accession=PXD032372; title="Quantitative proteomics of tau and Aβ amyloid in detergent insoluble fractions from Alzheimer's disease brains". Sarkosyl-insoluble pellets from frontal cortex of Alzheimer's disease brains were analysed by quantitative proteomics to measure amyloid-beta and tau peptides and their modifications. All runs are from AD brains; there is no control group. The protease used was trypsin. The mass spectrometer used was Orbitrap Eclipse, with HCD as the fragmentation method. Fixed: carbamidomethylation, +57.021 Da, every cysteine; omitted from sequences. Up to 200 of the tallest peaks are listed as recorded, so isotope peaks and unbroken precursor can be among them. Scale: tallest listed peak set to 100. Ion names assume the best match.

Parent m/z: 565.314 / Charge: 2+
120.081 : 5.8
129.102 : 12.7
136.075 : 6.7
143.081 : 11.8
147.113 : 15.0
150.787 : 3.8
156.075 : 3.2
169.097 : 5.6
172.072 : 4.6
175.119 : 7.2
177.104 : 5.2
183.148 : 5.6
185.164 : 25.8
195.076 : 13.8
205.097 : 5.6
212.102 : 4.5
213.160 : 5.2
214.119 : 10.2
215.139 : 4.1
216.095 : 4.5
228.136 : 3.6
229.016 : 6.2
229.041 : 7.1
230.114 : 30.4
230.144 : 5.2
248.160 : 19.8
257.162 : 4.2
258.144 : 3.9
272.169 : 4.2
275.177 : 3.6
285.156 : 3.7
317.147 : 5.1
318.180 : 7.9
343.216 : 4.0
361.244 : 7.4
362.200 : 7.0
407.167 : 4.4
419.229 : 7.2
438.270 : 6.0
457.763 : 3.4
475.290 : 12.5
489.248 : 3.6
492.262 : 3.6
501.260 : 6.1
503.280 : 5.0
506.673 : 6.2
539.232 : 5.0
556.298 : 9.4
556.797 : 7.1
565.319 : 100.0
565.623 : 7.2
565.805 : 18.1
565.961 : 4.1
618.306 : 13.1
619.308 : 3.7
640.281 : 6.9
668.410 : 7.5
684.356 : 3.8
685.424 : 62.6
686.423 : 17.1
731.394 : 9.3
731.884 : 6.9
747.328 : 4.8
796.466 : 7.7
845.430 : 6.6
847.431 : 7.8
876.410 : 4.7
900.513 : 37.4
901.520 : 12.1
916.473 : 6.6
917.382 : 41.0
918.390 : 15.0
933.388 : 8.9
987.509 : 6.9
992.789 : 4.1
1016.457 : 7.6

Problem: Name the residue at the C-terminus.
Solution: K, lysine.

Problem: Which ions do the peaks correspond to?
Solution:
- 565.32: prec 2+
- 685.42: y6
- 900.51: y8
- 230.11: b2
- 248.16: y2
- 686.42: y6 isotope
- 147.11: y1
- 129.10: y1-H2O
- 475.29: y4
- 901.52: y8 isotope
- 796.47: y7-NH3
- 668.41: y6-NH3
- 362.20: y3
- 438.27: internal PILN
- 317.15: b3
- 212.10: b2-H2O
- 343.22: y6 2+

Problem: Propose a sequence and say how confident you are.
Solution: TQSQPILNTK
Estimated probability: 99%
Next best: nothing close

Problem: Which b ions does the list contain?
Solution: b2 and b3.

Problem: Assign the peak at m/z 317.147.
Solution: m/z 317.147 is b3: the first 3 residues (TQS), charge 1+.